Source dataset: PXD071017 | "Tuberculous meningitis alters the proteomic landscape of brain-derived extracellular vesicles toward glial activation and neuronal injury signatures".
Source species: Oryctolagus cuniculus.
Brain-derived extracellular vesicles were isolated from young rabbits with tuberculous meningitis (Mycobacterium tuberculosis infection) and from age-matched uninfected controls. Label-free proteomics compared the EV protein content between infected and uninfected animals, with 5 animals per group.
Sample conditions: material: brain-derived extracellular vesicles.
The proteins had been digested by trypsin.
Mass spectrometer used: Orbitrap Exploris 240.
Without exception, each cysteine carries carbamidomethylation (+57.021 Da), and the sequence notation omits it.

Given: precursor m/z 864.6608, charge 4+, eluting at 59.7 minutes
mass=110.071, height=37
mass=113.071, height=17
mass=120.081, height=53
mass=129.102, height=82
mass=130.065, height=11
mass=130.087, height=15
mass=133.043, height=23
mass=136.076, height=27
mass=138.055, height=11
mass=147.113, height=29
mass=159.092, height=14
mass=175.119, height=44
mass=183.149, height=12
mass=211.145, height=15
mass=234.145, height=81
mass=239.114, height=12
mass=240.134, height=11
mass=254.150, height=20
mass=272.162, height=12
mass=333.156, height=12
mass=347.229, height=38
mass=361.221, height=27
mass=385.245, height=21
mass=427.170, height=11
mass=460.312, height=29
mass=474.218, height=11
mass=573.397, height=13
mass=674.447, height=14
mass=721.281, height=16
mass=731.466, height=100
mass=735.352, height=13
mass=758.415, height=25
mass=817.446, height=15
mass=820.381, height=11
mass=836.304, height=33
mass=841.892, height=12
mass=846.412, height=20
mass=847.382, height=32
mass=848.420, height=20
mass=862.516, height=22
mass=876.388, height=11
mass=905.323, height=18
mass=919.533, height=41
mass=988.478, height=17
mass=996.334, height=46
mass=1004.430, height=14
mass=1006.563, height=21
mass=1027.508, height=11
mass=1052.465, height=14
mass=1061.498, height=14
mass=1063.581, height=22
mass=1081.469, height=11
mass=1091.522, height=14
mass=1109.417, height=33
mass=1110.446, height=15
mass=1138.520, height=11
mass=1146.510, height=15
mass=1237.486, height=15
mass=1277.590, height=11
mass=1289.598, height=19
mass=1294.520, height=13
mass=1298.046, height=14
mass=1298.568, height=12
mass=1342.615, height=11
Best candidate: KESESCDCLQGFQLTHSLGGGTGSGMGTLLISK (high)
Modified residues: only the fixed ones
Elemental formula: C143H235N41O52S3
Monoisotopic mass: 3454.6167 Da
Explained intensity: 63%
Cleavages seen: 20 of 32
Protein: Tubulin beta 2A class IIa (TUBB2A, A0A5F9CG65)
Neutral mass: 3454.614 Da
Fragment assignments: 110.071: Imm-H, 120.081: Imm-F, 129.102: y1-H2O, 130.087: y1-NH3, 133.043: Imm-C(cam), 147.113: y1, 234.145: y2, 239.114: int(TH), 240.134: b2-H2O, 254.150: int(GTL-H2O), 272.162: int(GTL), 333.156: int(QGF), 347.229: y3, 385.245: int(GTLL), 460.312: y4, 474.218: b4, 573.397: y5, 674.447: y6, 721.281: b6, 731.466: y7, 836.304: b7, 862.516: y8, 919.533: y9, 996.334: b8, 1004.430: b17^2, 1006.563: y10, 1052.465: b18-NH3^2, 1063.581: y11, 1109.417: b9, 1146.510: b21^2, 1237.486: b10, 1294.520: b11